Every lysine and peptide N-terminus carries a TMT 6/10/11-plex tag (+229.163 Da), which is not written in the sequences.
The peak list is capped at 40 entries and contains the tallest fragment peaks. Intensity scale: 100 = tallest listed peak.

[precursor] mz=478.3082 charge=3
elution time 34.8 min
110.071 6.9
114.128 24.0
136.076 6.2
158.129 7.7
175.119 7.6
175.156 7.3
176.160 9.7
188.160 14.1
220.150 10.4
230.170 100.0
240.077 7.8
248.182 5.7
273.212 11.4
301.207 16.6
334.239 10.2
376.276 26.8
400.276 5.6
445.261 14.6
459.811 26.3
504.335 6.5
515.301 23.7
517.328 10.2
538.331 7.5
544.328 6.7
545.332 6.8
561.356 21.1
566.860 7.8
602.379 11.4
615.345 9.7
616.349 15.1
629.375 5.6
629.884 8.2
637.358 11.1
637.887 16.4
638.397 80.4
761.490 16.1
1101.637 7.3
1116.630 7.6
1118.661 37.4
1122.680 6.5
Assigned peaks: 376.28 y1 | 561.36 y3 | 459.81 y4^2 | 517.33 y5^2 | 566.86 y6^2 | 301.21 b1 | 400.28 b2 | 515.30 b3 | 544.33 y3-17 | 273.21 a1 | 230.17 cleaved tag
Candidate: AVDKQGK
Est. probability: 99%
Modifications: only the fixed ones
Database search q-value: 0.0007
Protein: Ankyrin repeat and death domain-containing protein 1B (ANKDD1B, A6NHY2)
Location: 362-368
Order not shown by the fragments: Q5-G6

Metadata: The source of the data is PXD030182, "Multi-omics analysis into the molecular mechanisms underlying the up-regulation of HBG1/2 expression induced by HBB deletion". Sample from Homo sapiens. Conditions of this sample: strain: HUDEP2; material: cells; mixed conditions: wild type and HBB knockout. Enzyme: trypsin. Acquisition: HCD on LTQ Orbitrap.